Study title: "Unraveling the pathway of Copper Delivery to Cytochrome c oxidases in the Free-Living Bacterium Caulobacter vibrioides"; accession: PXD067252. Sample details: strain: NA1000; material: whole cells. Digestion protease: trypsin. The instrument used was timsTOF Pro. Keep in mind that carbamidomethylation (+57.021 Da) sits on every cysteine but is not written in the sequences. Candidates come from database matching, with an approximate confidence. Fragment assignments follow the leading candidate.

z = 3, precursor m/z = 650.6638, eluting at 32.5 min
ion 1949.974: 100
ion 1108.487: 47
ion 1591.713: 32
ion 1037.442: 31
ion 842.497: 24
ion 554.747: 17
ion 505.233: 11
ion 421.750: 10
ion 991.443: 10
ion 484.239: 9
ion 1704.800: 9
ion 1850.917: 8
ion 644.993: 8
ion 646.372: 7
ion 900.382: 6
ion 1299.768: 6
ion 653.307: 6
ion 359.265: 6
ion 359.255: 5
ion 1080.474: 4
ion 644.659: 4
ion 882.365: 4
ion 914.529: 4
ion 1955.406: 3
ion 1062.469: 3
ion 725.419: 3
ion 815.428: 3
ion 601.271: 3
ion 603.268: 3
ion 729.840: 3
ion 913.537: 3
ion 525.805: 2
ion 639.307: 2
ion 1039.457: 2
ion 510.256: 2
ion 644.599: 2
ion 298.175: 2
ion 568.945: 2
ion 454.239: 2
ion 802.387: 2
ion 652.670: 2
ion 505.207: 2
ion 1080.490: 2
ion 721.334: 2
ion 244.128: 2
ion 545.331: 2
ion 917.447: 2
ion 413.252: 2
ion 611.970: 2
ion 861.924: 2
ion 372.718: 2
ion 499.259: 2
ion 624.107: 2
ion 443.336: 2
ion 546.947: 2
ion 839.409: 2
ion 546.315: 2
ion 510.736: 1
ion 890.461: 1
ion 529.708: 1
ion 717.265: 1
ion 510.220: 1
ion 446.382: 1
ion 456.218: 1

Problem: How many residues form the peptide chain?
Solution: 17 amino acid residues.

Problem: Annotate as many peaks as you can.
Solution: y3 at 359.265, y5 at 545.331, y6 at 646.372, y8 at 842.497, y8 2+ at 421.750, y9 at 913.537, y10 2+ at 525.805, b4 at 601.271, b7 at 900.382, b8 at 1037.442, b9 at 1108.487, b9 2+ at 554.747, b10 2+ at 603.268, b14 at 1591.713, b15 at 1704.800, b7-H2O at 882.365, b8-H2O 2+ at 510.220, b13-H2O 2+ at 729.840, a9 at 1080.490, precursor-H2O 3+ at 644.659, precursor-NH3 3+ at 644.993, precursor at 1949.974, internal-PVT at 298.175, internal-RPSD at 456.218, internal-PVTAD at 484.239

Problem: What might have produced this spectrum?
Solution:
1. EWERPSDHAPVTADLKV (0.99)

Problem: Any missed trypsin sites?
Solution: 1 in total, after K16.

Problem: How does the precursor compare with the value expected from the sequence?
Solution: Using the theoretical m/z of 650.6620, one obtains an error of +2.7 ppm.

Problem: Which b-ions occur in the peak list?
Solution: b4, b7, b8, b9, b10, b14 and b15.

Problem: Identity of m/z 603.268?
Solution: Identity of m/z 603.268: b10 2+ - the first 10 residues (EWERPSDHAP), charge 2+.